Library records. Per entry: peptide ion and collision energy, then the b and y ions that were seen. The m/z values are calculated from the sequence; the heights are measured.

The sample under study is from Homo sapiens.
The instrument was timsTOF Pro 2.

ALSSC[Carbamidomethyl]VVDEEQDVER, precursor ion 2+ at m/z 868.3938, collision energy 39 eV
304.162 (97) [y2]
518.257 (100) [y4]
618.292 (57) [b6]
646.315 (64) [y5]
717.360 (40) [b7]
775.358 (63) [y6]
1019.428 (95) [y8]
1118.496 (23) [y9]
1377.595 (62) [y11]

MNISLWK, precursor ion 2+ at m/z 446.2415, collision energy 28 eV
333.192 (58) [y2]
446.276 (100) [y3]
533.308 (62) [y4]
646.392 (51) [y5]
745.370 (44) [b6]
760.435 (84) [y6]

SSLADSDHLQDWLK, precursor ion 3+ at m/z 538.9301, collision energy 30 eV
260.197 (33) [y2]
288.155 (34) [b3]
407.172 (59) [b8^2]
446.276 (58) [y3]
470.256 (37) [y7^2]
561.251 (36) [b6]
571.285 (32) [y9^2]
628.799 (69) [y10^2]
664.318 (100) [y11^2]
689.362 (11) [y5]
720.859 (31) [y12^2]
764.376 (98) [y13^2]
802.446 (24) [y6]
939.505 (27) [y7]
1054.532 (26) [y8]
1141.564 (22) [y9]

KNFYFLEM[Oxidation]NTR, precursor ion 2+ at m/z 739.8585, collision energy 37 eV
243.145 (28) [b2]
276.167 (47) [y2]
390.210 (40) [y3]
390.214 (44) [b3]
537.245 (40) [y4]
553.277 (96) [b4]
666.288 (70) [y5]
700.345 (100) [b5]
779.372 (55) [y6]
813.429 (31) [b6]
926.440 (67) [y7]
942.472 (32) [b7]
1089.503 (17) [y8]
1089.507 (8) [b8]
1236.572 (18) [y9]
1350.615 (13) [y10]

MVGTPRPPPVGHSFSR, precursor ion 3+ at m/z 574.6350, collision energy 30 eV
389.185 (30) [b4]
409.219 (65) [y3]
467.252 (100) [b9^2]
496.251 (73) [y4]
540.783 (76) [y10^2]
613.827 (60) [b12^2]
633.310 (52) [y5]
667.360 (76) [y12^2]
690.332 (95) [y6]
746.394 (91) [y14^2]
789.400 (34) [y7]
795.929 (82) [y15^2]
886.453 (62) [y8]
983.506 (49) [y9]